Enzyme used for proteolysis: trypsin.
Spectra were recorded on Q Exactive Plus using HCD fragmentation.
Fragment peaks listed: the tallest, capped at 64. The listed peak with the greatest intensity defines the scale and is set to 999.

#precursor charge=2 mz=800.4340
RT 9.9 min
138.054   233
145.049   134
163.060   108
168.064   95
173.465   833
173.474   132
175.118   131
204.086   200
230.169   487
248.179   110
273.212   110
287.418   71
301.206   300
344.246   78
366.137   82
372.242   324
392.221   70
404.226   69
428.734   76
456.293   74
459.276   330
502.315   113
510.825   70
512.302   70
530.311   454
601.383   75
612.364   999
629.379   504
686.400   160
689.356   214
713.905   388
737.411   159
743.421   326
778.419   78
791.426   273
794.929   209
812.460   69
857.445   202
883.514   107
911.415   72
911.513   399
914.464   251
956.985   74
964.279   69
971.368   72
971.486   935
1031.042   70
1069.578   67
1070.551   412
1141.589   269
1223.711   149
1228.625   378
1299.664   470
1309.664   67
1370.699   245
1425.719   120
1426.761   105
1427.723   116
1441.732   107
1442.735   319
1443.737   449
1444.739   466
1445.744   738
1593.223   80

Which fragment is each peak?
175.118 [y1]; 404.226 [y4]; 689.356 [y7]; 857.445 [y9]; 914.464 [y10]; 971.486 [y11]; 1070.551 [y12]; 1141.589 [y13]; 1228.625 [y14]; 1299.664 [y15]; 301.206 [b1]; 372.242 [b2]; 459.276 [b3]; 530.311 [b4]; 629.379 [b5]; 686.400 [b6]; 743.421 [b7]; 911.513 [b9]; 512.302 [b4-H2O]; 273.212 [a1]; 344.246 [a2]; 502.315 [a4]; 601.383 [a5]; 883.514 [a9]; 791.426 [prec-H2O 2+]; 230.169 [cleaved tag]

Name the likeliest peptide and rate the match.
(+229.16)-AASAVGGPAPSTASAR
Reliability: high, 99%